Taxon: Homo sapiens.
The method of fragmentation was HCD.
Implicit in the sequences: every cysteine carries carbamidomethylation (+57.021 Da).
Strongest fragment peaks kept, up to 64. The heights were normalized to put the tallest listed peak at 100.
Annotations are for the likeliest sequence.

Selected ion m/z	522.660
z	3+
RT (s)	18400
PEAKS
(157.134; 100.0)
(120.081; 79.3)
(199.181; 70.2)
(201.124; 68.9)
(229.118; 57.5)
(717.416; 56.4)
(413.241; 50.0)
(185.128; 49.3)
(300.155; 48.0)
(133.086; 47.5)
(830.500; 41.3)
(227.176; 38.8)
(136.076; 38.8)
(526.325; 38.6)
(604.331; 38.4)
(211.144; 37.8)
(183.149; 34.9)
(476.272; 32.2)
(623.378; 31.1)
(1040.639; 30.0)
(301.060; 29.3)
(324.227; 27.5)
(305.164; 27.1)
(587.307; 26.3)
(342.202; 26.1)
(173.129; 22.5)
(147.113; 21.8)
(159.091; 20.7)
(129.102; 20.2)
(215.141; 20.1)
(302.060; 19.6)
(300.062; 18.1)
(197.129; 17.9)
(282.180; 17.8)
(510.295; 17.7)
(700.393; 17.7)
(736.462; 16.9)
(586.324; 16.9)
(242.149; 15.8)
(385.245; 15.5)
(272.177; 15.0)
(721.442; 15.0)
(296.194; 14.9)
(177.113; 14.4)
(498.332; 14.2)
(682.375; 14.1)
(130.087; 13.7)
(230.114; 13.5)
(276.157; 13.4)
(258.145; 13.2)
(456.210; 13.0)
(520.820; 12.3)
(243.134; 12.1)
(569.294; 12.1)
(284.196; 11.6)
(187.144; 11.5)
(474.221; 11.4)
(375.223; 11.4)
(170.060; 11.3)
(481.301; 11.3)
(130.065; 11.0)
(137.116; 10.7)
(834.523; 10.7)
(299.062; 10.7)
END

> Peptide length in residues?
It has 14 residues.

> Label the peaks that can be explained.
- y1 +K, 147.113
- y2 +E, 276.157
- y3 +V, 375.223
- y4 +T, 476.272
- y5 +Q, 604.331
- y6 +I, 717.416
- y7 +L, 830.500
- y9 +PL, 1040.639
- y9(2+), 520.820
- b2 +AL, 185.128
- b3 +D, 300.155
- b4 +L, 413.241
- b5 +L, 526.325
- b6 +P, 623.378
- b7 +L, 736.462
- y1-H2O, 129.102
- y1-NH3, 130.087
- y2-H2O, 258.145
- y5-H2O, 586.324
- y5-NH3, 587.307
- y6-NH3, 700.393
- a2, 157.134
- a4, 385.245
- a5, 498.332
- int. LLP, 324.227
- int. LDL, 342.202

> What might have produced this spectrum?
ALDLLPLLIQTVEK
ID confidence: 99%

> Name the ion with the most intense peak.
The peak at m/z 157.134 is a2: the first 2 residues (AL), charge 1+, minus CO.

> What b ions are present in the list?
b2, b3, b4, b5, b6 and b7.

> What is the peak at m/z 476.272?
The ion y4 accounts for m/z 476.272: the last 4 residues (TVEK), charge 1+.